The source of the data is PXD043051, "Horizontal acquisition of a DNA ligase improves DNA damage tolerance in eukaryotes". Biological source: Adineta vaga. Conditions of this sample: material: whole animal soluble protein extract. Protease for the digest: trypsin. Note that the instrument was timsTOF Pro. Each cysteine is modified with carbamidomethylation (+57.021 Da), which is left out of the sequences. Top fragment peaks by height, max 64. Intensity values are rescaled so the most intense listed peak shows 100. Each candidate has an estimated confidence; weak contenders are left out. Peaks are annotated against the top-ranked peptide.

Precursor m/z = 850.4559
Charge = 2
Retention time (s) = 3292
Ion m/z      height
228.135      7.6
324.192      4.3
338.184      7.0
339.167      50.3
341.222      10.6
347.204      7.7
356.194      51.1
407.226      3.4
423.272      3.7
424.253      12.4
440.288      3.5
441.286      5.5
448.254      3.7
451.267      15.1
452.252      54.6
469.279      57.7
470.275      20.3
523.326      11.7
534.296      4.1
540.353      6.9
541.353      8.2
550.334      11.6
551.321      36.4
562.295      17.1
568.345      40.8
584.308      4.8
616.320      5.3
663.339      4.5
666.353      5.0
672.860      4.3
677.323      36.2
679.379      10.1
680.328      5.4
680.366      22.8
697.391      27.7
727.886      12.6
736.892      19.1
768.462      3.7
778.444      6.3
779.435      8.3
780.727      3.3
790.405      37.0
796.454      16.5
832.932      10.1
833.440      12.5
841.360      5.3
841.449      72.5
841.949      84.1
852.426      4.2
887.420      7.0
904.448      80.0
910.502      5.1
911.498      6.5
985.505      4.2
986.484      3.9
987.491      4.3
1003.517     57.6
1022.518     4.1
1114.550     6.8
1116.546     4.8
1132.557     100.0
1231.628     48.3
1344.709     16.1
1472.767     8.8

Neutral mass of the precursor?
1698.897 Da, obtained as 2 × (m/z − 1.00728).

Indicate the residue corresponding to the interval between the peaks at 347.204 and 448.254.
A difference of 101.050 is observed; it matches threonine (T), residue mass 101.048.

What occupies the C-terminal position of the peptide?
Arginine, written R.

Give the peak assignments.
y3 +TAR at 347.204 | y4 +T at 448.254 | y5 +N at 562.295 | y6 +D at 677.323 | y7 +L at 790.405 | y8 +N at 904.448 | y9 +V at 1003.517 | y10 +E at 1132.557 | y11 +V at 1231.628 | y11 2+ at 616.320 | y12 +L at 1344.709 | y12 2+ at 672.860 | y13 +Q at 1472.767 | y13 2+ at 736.892 | b2 +QV at 228.135 | b3 +Q at 356.194 | b4 +L at 469.279 | b5 +V at 568.345 | b6 +E at 697.391 | b7 +V at 796.454 | b8 +N at 910.502 | y8-NH3 at 887.420 | y9-H2O at 985.505 | y9-NH3 at 986.484 | y10-H2O at 1114.550 | y13-H2O 2+ at 727.886 | b3-H2O at 338.184 | b3-NH3 at 339.167 | b4-H2O at 451.267 | b4-NH3 at 452.252 | b5-H2O at 550.334 | b5-NH3 at 551.321 | b6-H2O at 679.379 | b6-NH3 at 680.366 | b7-H2O at 778.444 | b7-NH3 at 779.435 | a5 at 540.353 | a7 at 768.462 | parent-H2O 2+ at 841.449 | parent-NH3 2+ at 841.949 | int(VQLV) at 440.288 | y9-NH3 M+1 at 987.491

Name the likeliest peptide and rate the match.
QVQLVEVNLDNTTAR (99%)

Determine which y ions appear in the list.
y3, y4, y5, y6, y7, y8, y9, y10, y11, y12 and y13.

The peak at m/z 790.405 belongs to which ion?
What appears at m/z 790.405 is y7, namely the last 7 residues (LDNTTAR), charge 1+.

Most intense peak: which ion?
Ion y10 is the peak at m/z 1132.557: the last 10 residues (EVNLDNTTAR), charge 1+.